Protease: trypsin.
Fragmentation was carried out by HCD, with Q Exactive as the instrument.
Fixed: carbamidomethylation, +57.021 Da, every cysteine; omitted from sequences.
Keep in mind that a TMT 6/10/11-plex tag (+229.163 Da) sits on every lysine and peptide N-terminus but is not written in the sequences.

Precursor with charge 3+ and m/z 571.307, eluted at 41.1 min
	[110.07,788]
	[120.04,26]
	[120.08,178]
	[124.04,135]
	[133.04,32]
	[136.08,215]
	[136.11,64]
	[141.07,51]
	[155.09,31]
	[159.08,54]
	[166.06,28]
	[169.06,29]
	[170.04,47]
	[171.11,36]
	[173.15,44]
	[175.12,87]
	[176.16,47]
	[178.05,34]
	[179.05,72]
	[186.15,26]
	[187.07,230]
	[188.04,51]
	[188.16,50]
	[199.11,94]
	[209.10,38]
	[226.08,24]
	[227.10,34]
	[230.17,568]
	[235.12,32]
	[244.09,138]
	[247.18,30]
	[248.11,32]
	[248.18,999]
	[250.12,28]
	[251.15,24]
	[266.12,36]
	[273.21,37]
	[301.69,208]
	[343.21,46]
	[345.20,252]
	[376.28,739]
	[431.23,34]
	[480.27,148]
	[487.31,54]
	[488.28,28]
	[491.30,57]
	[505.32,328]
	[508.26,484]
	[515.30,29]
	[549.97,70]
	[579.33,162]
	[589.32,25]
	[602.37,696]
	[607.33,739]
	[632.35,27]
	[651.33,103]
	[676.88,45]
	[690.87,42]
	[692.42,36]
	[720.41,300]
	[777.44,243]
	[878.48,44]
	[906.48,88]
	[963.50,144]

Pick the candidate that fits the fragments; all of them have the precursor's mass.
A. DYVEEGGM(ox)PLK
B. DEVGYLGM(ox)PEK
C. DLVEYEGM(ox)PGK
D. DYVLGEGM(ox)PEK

Candidate D. Tally of matched b and y ions: 4 for A, 7 for B, 2 for C and 11 for D.

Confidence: secure, 99%
Assignments:
m/z 376.28: y1 +K
m/z 505.32: y2 +E
m/z 602.37: y3 +P
m/z 301.69: y3^2
m/z 345.20: b1 +D
m/z 508.26: b2 +Y
m/z 607.33: b3 +V
m/z 720.41: b4 +L
m/z 777.44: b5 +G
m/z 906.48: b6 +E
m/z 963.50: b7 +G
m/z 487.31: y2-18
m/z 589.32: b3-18
m/z 480.27: a2
m/z 579.33: a3
m/z 692.42: a4
m/z 878.48: a6
m/z 549.97: precursor-64^3
m/z 159.08: GE-28 internal
m/z 169.06: GE-18 internal
m/z 171.11: LG internal
m/z 187.07: GE internal
m/z 199.11: PE-28 internal
m/z 226.08: GEG-18 internal
m/z 227.10: PE internal
m/z 244.09: GEG internal
m/z 136.08: immonium Y
m/z 230.17: intact tag